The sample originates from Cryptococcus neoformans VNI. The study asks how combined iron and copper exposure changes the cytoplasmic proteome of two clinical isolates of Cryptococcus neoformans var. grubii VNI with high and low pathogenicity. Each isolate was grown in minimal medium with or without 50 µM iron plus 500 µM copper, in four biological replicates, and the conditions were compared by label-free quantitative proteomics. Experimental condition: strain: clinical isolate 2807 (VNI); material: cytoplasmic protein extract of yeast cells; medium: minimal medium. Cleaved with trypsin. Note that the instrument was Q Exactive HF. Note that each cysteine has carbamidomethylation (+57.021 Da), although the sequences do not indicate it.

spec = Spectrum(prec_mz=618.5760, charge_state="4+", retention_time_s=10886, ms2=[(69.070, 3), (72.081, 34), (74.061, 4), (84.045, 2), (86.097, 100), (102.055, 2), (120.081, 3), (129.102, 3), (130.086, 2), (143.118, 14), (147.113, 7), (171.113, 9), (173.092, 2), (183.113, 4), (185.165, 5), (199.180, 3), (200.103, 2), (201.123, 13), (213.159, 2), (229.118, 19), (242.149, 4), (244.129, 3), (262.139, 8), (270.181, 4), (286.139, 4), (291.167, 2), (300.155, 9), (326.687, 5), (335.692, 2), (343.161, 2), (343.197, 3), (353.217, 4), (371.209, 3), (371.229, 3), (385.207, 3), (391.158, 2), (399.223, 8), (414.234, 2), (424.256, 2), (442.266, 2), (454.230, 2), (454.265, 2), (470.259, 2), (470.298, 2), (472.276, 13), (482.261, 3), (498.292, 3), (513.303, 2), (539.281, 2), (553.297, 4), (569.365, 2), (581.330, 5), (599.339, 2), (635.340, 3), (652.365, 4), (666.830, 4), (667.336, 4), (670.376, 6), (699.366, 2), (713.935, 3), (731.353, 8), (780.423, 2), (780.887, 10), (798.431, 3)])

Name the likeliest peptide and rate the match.
1) LDAVVTAAGIVENFVAHEYPIDK (99%)

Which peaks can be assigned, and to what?
147.113: y1
74.061: y1^2+
262.139: y2
472.276: y4
635.340: y5
666.830: y11^2+
731.353: y12^2+
780.887: y13^2+
229.118: b2
300.155: b3
399.223: b4
498.292: b5
599.339: b6
670.376: b7
798.431: b9
129.102: y1-H2O
130.086: y1-NH3
244.129: y2-H2O
454.265: y4-H2O
581.330: b6-H2O
652.365: b7-H2O
780.423: b9-H2O
201.123: a2
371.229: a4
470.298: a5
143.118: int(AV-CO)
171.113: int(AV)
173.092: int(TA)
185.165: int(IV-CO)
200.103: int(AAG)
213.159: int(IV)
242.149: int(AGI)
270.181: int(AVV)
286.139: int(DAV)
343.161: int(VEN)
343.197: int(VTAA)
385.207: int(DAVV)
391.158: int(ENF)
72.081: imm(V)
84.045: imm(E-H2O)
86.097: imm(L/I)
102.055: imm(E)
120.081: imm(F)
667.336: y11^2+ 13C

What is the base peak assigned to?
That's imm(L/I) at m/z 86.097, in other words the immonium ion of leucine or isoleucine.